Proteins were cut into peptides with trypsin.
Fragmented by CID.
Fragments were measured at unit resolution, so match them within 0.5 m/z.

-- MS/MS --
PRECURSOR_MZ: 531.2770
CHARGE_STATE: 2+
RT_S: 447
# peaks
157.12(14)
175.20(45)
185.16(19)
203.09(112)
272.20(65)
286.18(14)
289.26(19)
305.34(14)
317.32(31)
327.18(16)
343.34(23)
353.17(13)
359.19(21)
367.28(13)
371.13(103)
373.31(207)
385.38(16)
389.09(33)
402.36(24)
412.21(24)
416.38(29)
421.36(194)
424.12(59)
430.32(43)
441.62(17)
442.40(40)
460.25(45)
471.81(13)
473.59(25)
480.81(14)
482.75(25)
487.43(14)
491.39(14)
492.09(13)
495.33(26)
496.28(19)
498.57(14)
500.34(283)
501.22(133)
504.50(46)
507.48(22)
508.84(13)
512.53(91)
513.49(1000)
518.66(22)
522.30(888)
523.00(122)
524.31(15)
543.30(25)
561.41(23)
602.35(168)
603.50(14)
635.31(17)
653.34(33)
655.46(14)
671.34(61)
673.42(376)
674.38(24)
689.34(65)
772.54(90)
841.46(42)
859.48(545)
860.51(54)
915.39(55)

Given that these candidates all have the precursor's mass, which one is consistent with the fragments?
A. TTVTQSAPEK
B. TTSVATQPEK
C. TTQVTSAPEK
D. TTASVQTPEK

B
The counts of b and y ions that match are 7 for A, 14 for B, 7 for C and 9 for D.

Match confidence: 99%
Explained peaks:
- 522.30: precursor-H2O(2+)
- 859.48: y8
- 673.42: y6
- 373.31: y3
- 421.36: y8-H2O(2+)
- 602.35: y5
- 203.09: b2
- 371.13: b4-H2O
- 772.54: y7
- 272.20: b3-H2O
- 689.34: b7
- 671.34: b7-H2O
- 915.39: b9
- 860.51: y8+i
- 460.25: b5
- 175.20: a2
- 430.32: y8(2+)
- 841.46: y8-H2O
- 389.09: b4
- 543.30: b6-H2O
- 674.38: y6+i
- 561.41: b6
- 603.50: y5+i